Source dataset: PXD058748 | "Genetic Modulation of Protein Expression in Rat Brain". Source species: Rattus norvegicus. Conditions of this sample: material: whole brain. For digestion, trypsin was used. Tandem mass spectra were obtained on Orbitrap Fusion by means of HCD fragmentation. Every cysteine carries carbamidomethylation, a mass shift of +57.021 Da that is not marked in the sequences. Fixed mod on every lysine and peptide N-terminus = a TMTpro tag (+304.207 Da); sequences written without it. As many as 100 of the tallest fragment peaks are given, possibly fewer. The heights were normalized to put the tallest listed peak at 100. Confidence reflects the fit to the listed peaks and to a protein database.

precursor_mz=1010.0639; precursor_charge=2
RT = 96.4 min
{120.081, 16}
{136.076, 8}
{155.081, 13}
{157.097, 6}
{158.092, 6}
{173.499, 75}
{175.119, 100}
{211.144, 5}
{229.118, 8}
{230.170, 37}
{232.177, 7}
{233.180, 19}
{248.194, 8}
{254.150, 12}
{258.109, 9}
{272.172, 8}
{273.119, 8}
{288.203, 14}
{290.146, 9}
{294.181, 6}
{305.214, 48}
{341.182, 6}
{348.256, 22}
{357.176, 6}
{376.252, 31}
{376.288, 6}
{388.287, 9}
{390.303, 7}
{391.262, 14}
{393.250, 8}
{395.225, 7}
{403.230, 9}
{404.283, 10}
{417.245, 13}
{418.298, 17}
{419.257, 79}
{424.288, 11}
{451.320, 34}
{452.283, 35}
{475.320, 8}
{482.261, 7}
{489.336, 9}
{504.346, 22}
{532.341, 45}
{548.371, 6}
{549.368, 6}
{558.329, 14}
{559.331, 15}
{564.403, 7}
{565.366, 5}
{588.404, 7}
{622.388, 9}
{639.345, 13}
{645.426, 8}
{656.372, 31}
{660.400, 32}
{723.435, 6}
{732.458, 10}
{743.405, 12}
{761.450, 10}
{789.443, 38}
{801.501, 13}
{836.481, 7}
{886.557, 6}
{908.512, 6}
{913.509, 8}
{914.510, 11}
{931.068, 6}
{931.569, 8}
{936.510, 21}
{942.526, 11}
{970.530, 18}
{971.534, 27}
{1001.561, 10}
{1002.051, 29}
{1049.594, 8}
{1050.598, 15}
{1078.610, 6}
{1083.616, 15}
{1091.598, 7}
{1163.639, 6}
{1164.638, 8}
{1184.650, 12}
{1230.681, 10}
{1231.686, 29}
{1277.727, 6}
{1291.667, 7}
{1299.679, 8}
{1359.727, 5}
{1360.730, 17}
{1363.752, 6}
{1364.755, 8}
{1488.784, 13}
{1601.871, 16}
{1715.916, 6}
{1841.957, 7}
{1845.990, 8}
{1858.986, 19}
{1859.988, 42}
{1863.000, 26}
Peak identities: 120.081 Imm-F | 158.092 y1-NH3 | 175.119 y1 | 254.150 int PGV | 273.119 y2-NH3 | 290.146 y2 | 305.214 intact tag | 341.182 int SPGV | 391.262 a1 | 403.230 y3 | 419.257 b1 | 482.261 int PGVLD | 504.346 a2 | 532.341 b2 | 639.345 y6-NH3 | 656.372 y6 | 660.400 b3 | 743.405 y7 | 761.450 a4 | 789.443 b4 | 908.512 a5 | 913.509 y9 | 936.510 b5 | 970.530 y10 | 1049.594 b6 | 1083.616 y11 | 1163.639 b8 | 1164.638 b8 M+1 | 1230.681 y12 | 1359.727 y13 | 1363.752 b10 | 1364.755 b10 M+1
Proposed sequence: NLQEFLGGLSPGVLDR - 0.99
Modifications: only the fixed ones; Calculated mass: 2018.1121 Da; Precursor mass error: +0.6 ppm; Share of listed intensity explained: 41%; Cleavages seen: 13 of 15; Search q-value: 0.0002; Neutral mass: 2018.113 Da
Probable second peptide in the scan: AVFVDLEPTVIDEIR (2+, m/z 1010.56): 288.203 y2 | 417.245 y3 | 475.320 b2 | 622.388 b3 | 836.481 b5 | 942.526 y8 | 1078.610 b7 | 1184.650 y10 | 1299.679 y11